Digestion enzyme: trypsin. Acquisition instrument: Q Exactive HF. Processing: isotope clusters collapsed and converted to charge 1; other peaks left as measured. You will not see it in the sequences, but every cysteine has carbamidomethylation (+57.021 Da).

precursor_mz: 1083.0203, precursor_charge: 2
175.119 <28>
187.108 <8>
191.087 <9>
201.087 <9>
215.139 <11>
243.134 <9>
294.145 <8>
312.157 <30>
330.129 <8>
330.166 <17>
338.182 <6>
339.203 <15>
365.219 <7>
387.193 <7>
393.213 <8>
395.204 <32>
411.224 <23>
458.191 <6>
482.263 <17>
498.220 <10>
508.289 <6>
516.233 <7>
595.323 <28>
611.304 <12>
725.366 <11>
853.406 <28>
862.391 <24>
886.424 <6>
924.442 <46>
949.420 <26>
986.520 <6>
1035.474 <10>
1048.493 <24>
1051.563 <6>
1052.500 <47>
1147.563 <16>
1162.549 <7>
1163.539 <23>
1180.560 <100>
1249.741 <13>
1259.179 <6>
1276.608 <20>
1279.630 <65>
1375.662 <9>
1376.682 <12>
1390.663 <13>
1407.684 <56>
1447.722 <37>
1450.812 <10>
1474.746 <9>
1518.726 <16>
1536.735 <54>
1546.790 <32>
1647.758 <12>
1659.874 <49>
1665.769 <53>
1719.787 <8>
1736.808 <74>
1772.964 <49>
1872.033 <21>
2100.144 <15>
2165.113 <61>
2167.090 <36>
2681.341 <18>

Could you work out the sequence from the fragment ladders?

A neutral mass of 2164.026 Da follows from the precursor at m/z 1083.0203 with charge 2+.

y fragments, read from the C-terminus, starting with one water and one proton (19.018):
y1 175.119: +156.101 = R
y2 338.182: +163.063 = Y
y3 395.204: +57.022 = G
y4 508.289: +113.085 = L/I
y5 595.323: +87.034 = S
y7 853.406: +258.083 = a mass that would fit E + E
y8 924.442: +71.036 = A
y9 1052.500: +128.058 = Q
y10 1180.560: +128.060 = Q
y11 1279.630: +99.070 = V
y12 1407.684: +128.054 = Q
y13 1536.735: +129.051 = E
y14 1665.769: +129.034 = E
y15 1736.808: +71.039 = A
What is left from the last y ion to MH+: 428.23 = unidentified residues

The b ions, taken from the N-terminus, build up from a proton (1.007):
b2 243.134: +242.127 = maybe E + L/I, or K + N; order not shown
b3 330.166: +87.032 = S
b 886.424: +556.258 = unidentified residues

Given the precursor mass, the b ion at 330.166 and the y ion at 1736.808 break bonds that are 99.07 apart: V

So far the sequence reads {242.127}SVAEEQVQQA{258.083}SLGYR, with masses in place of the unread parts. Any L could be I.

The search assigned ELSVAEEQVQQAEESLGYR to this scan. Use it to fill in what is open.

242.127: EL, 242.127 by calculation
258.083: EE, 258.085 by calculation
Calculated mass 2164.028 Da; observed 2164.026 Da.

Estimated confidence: 99%
Peak labels: 175.12 y1; 338.18 y2; 395.20 y3; 508.29 y4; 595.32 y5; 853.41 y7; 924.44 y8; 1052.50 y9; 1180.56 y10; 1279.63 y11; 1407.68 y12; 1536.74 y13; 1665.77 y14; 1736.81 y15; 243.13 b2; 330.17 b3; 886.42 b8; 1035.47 y9-NH3; 1162.55 y10-H2O; 1163.54 y10-NH3; 1390.66 y12-NH3; 1518.73 y13-H2O; 1647.76 y14-H2O; 1719.79 y15-NH3; 312.16 b3-H2O; 411.22 b4-H2O; 482.26 b5-H2O; 611.30 b6-H2O; 215.14 a2; 187.11 SV internal; 201.09 AE internal; 330.13 AEE internal; 458.19 AEEQ internal